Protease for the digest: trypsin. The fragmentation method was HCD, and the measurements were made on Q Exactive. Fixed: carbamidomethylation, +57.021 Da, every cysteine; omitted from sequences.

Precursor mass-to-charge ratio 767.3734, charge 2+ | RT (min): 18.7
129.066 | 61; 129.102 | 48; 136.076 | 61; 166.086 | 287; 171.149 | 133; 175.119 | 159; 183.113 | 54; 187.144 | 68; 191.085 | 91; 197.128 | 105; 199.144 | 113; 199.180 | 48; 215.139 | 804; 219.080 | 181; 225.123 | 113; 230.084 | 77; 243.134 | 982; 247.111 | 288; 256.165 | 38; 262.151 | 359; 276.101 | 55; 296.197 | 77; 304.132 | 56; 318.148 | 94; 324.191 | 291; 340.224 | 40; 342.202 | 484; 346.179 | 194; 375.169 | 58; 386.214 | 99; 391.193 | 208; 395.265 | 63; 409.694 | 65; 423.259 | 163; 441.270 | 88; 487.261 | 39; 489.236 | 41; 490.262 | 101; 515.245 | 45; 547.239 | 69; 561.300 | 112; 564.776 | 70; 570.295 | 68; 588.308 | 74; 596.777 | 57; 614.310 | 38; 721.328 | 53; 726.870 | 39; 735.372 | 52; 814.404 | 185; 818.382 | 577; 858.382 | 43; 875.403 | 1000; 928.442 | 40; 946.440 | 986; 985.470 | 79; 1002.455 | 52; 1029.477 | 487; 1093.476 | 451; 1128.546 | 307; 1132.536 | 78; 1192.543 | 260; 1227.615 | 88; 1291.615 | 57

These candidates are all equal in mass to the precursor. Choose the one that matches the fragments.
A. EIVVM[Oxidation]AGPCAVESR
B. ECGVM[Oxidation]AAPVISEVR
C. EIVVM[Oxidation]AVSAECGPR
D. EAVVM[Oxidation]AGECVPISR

Chosen: A (EIVVM[Oxidation]AGPCAVESR).

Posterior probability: 0.99
Assigned peaks: 175.119 y1 | 262.151 y2 | 391.193 y3 | 490.262 y4 | 561.300 y5 | 721.328 y6 | 818.382 y7 | 409.694 y7(2+) | 875.403 y8 | 946.440 y9 | 1093.476 y10 | 547.239 y10(2+) | 1192.543 y11 | 596.777 y11(2+) | 1291.615 y12 | 243.134 b2 | 342.202 b3 | 441.270 b4 | 588.308 b5 | 858.382 y8-NH3 | 1029.477 y10-CH4SO | 515.245 y10-CH4SO(2+) | 1128.546 y11-CH4SO | 564.776 y11-CH4SO(2+) | 1227.615 y12-CH4SO | 225.123 b2-H2O | 324.191 b3-H2O | 423.259 b4-H2O | 570.295 b5-H2O | 215.139 a2 | 735.372 parent-CH4SO(2+) | 129.066 int AG | 171.149 int VV-CO | 191.085 int M[Oxidation]A-CO | 199.144 int VV | 219.080 int M[Oxidation]A | 247.111 int VM[Oxidation] | 276.101 int M[Oxidation]AG | 318.148 int VM[Oxidation]A | 346.179 int VVM[Oxidation] | 375.169 int VM[Oxidation]AG
Probable co-eluting peptide: VGVM[Oxidation]FGNPETTPGGR (2+, m/z 767.87): 256.165 b3 | 386.214 y4 | 487.261 y5 | 814.404 y8 | 928.442 y9 | 985.470 y10 | 1132.536 y11